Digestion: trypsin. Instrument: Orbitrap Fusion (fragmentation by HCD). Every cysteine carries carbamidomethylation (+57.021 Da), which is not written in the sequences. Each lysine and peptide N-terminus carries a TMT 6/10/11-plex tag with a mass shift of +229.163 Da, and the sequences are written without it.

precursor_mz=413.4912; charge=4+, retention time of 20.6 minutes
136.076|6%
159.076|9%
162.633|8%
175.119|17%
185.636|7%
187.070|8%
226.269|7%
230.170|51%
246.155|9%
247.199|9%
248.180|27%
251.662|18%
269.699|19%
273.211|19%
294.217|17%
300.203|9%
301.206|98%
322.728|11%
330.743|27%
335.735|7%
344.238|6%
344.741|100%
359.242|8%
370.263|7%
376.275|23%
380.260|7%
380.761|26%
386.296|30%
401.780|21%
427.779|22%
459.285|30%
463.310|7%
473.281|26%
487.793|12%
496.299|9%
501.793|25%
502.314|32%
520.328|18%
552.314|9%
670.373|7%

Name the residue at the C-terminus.
K (lysine).

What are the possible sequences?
KTPCGEGSK
Conf.: 99%

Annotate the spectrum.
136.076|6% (?)
159.076|9% (?)
162.633|8% (?)
175.119|17% (?)
185.636|7% (?)
187.070|8% (?)
226.269|7% (?)
230.170|51% (whole tag)
246.155|9% (?)
247.199|9% (?)
248.180|27% (?)
251.662|18% (y3-H2O^2)
269.699|19% (?)
273.211|19% (?)
294.217|17% (b1^2)
300.203|9% (?)
301.206|98% (?)
322.728|11% (?)
330.743|27% (?)
335.735|7% (b2-H2O^2)
344.238|6% (?)
344.741|100% (b2^2)
359.242|8% (?)
370.263|7% (?)
376.275|23% (y1)
380.260|7% (?)
380.761|26% (?)
386.296|30% (?)
401.780|21% (?)
427.779|22% (?)
459.285|30% (?)
463.310|7% (y2)
473.281|26% (b4^2)
487.793|12% (?)
496.299|9% (?)
501.793|25% (b5^2)
502.314|32% (y3-H2O)
520.328|18% (y3)
552.314|9% (?)
670.373|7% (?)

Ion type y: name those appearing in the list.
y1, y2 and y3.

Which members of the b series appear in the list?
b1, b2, b4 and b5.